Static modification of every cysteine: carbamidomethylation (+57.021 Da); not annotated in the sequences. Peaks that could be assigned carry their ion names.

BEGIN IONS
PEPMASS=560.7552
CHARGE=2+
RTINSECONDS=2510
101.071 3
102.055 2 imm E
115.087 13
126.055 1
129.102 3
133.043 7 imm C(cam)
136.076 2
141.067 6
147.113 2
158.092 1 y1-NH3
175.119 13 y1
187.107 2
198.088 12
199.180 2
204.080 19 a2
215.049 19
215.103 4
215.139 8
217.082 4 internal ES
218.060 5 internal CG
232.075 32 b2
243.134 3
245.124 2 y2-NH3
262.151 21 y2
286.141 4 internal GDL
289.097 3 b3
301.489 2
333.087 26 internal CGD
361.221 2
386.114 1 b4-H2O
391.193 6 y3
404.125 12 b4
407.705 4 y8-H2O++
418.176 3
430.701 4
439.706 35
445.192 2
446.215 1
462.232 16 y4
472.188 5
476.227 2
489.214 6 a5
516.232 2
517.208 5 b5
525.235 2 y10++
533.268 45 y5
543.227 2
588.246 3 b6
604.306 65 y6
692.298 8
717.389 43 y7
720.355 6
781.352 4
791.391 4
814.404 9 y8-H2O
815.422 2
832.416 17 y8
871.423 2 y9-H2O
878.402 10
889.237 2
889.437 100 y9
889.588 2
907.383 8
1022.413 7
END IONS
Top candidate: ACGDLAAAESR (99%)
PTMs: only the fixed ones; Precursor mass error: -1.8 ppm; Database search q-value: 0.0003; Protein match: Nonsense-mediated mRNA decay factor SMG8 (GDPD1, A0A8V1AQ98); Taxon: Gallus gallus; Stretches of unproven order: none

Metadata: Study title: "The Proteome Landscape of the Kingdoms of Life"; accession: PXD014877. Sample details: organism: Gallus gallus; fraction: high-pH fraction 7. Digested with trypsin. Peptides were fragmented with HCD and the spectra were recorded on Q Exactive.